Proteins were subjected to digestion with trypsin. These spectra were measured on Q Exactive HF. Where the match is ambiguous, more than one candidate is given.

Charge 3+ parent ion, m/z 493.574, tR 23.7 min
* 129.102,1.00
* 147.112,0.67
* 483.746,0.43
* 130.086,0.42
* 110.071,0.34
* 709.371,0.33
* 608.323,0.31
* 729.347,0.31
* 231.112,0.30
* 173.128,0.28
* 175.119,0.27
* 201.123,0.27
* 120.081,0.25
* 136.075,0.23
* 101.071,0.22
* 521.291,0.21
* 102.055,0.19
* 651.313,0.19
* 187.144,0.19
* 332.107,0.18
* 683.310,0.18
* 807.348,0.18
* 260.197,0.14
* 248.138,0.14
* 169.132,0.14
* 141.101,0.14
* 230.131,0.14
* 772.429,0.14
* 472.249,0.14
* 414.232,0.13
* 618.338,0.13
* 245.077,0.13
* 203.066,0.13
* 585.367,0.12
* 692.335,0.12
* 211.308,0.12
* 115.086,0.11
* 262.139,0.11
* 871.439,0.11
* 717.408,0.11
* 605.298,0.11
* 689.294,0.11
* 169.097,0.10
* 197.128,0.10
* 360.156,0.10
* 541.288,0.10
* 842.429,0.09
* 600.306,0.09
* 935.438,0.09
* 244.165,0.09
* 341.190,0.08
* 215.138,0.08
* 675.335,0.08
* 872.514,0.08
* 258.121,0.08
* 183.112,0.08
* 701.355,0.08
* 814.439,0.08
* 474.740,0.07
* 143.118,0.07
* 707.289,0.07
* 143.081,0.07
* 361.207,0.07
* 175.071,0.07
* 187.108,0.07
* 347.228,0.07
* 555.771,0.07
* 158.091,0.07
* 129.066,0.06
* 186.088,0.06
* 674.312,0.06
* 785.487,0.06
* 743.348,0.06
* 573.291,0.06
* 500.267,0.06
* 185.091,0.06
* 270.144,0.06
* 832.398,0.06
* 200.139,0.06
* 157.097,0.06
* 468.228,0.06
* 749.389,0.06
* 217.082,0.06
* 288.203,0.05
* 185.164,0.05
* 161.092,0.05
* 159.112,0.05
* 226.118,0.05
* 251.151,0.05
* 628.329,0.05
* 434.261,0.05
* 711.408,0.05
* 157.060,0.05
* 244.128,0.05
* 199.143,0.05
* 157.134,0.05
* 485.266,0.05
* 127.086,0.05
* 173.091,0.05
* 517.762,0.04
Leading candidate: LSDEVKDSPM(ox)VDK [fairly high, 85%]; alternatively LSDEVKDSP(ox)MVDK [very low, 15%]
Positional isomers that this scan does not fully resolve.
Mods: oxidation on M10 | Calculated monoisotopic mass: 1477.6970 Da | Matched intensity: 31% | Bond coverage: 9 of 12 | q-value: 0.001
Assignments (best match): y1 147.11 | y2 262.14 | y3 361.21 | y5 605.30 | y7 807.35 | y8(2+) 468.23 | y9(2+) 517.76 | y12(2+) 683.31 | b2 201.12 | y1-H2O 129.10 | y1-NH3 130.09 | y2-H2O 244.13 | y6-CH4SO 628.33 | y6-H2O 674.31 | y12-CH4SO(2+) 651.31 | b2-H2O 183.11 | a2 173.13 | int SDE 332.11 | imm. E 102.06